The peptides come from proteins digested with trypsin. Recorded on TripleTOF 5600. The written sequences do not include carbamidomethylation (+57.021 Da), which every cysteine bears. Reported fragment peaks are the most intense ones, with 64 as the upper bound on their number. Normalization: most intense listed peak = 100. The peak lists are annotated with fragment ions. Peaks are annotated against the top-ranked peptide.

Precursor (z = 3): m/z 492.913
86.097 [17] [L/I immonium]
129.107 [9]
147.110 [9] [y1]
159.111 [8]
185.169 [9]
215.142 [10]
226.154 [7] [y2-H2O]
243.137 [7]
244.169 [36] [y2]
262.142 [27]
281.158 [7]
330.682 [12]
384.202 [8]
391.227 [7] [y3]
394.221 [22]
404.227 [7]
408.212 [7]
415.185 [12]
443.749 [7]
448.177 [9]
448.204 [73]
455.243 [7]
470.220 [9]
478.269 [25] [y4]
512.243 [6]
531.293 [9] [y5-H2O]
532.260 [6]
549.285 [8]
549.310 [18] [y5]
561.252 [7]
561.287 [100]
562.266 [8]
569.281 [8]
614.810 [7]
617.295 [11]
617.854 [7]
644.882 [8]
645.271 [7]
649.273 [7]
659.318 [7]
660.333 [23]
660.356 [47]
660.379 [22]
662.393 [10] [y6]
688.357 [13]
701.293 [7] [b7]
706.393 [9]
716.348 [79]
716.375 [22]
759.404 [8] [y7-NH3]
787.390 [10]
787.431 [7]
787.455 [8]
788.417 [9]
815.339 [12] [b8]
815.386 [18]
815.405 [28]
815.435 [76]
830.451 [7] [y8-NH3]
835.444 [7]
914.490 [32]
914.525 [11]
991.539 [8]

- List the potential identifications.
  NNACGIANLASFPK - firm

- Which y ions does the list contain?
  y1, y2, y3, y4, y5 and y6.

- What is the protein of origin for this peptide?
  Cathepsin K (CTSK, P43235), residues 315 to 328.

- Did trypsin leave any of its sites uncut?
  No missed cleavages.